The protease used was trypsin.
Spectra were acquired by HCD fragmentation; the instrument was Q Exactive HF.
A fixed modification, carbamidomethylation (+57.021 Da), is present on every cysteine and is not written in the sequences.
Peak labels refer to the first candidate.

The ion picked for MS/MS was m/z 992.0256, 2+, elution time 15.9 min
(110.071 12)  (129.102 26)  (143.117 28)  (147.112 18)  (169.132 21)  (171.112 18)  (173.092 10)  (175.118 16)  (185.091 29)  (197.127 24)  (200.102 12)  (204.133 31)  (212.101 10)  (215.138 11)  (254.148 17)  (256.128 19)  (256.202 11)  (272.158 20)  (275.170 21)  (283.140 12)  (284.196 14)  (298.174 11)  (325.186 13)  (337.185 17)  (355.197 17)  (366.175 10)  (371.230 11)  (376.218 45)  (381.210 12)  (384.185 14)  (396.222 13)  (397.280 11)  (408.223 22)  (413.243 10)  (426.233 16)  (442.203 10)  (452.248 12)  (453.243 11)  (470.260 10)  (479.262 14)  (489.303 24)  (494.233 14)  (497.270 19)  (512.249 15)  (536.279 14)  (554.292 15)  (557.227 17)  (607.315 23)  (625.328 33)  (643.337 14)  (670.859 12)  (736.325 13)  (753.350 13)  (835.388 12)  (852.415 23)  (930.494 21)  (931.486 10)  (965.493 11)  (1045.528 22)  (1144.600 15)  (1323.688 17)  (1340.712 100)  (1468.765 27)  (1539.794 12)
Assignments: y1 +K = 147.112 | y2 +G = 204.133 | y3 +A = 275.170 | y4 +T = 376.218 | y5 +I = 489.303 | y9 = 930.494 | y10 +D = 1045.528 | y11 +V = 1144.600 | y13 +PV = 1340.712 | y13^2 = 670.859 | y15 +GA = 1468.765 | y16 +A = 1539.794 | b2 +GL = 171.112 | b3 +T = 272.158 | b8 = 643.337 | y1-H2O = 129.102 | y13-NH3 = 1323.688 | b3-H2O = 254.148 | b4-H2O = 355.197 | b5-H2O = 426.233 | b6-H2O = 497.270 | b7-H2O = 554.292 | b8-H2O = 625.328 | a2 = 143.117 | int(PV-CO) = 169.132 | int(TA) = 173.092 | int(PV) = 197.127 | int(AAG) = 200.102 | int(LT) = 215.138 | int(GAPV) = 325.186 | int(NNNV) = 442.203
Assignment: GLTTAAGAPVVDNNNVITAGK (0.99)
Mods: none
Precursor mass error: -3.3 ppm
Explained intensity: 60%
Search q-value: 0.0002
Observed mass: 1982.037 Da
Residues the ladder does not order: G1-L2, T4-A5, G7-A8, P9-V10, N13-V16